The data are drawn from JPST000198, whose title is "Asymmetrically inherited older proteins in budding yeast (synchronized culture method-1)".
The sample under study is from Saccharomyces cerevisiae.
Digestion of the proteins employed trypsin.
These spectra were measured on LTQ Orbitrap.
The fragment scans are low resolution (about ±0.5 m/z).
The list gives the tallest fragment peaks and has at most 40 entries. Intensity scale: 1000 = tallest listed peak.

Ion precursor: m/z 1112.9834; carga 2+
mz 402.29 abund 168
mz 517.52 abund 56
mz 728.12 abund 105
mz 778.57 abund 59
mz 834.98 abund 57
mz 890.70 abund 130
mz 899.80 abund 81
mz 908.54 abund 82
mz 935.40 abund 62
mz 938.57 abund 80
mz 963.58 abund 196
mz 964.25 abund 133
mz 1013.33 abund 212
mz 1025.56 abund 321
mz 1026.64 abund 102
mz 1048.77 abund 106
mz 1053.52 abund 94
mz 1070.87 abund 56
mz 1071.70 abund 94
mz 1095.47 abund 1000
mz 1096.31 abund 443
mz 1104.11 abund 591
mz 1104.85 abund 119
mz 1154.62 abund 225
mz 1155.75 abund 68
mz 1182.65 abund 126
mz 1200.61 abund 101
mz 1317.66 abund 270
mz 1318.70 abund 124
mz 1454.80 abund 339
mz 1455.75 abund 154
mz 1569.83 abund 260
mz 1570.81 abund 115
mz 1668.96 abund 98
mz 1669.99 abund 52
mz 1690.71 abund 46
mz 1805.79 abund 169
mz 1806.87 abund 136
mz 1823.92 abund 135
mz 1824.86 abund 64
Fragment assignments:
402.29  y3
517.52  y4
728.12  y11²⁺
778.57  y6
834.98  y13²⁺
899.80  y14²⁺
908.54  b9
938.57  y7
963.58  y16²⁺
1013.33  y17²⁺
1025.56  y8
1026.64  y8 isotope
1048.77  y18²⁺
1053.52  b10-H2O
1071.70  b10
1104.11  p-H2O²⁺
1104.85  p-NH3²⁺
1154.62  y9
1155.75  y9 isotope
1182.65  b11-H2O
1200.61  b11
1317.66  y10
1318.70  y10 isotope
1454.80  y11
1455.75  y11 isotope
1569.83  y12
1570.81  y12 isotope
1668.96  y13
1669.99  y13 isotope
1690.71  b15-H2O
1805.79  b16-H2O
1806.87  b16-H2O isotope
1823.92  b16
1824.86  b16 isotope
Ranking:
  EAVGAEVDHYESC(+57.02)NFDINR: high
PTMs: carbamidomethylation on C13 | Chemical formula: C93H137N27O35S | Mass error: +1.4 ppm | Matched intensity: 73% | Bond coverage: 14 of 18 | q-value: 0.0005 | Protein: Carboxypeptidase Y (PRC1, P00729) | Position in protein: 397-415 | Organism: Saccharomyces cerevisiae | Measured neutral mass: 2223.952 Da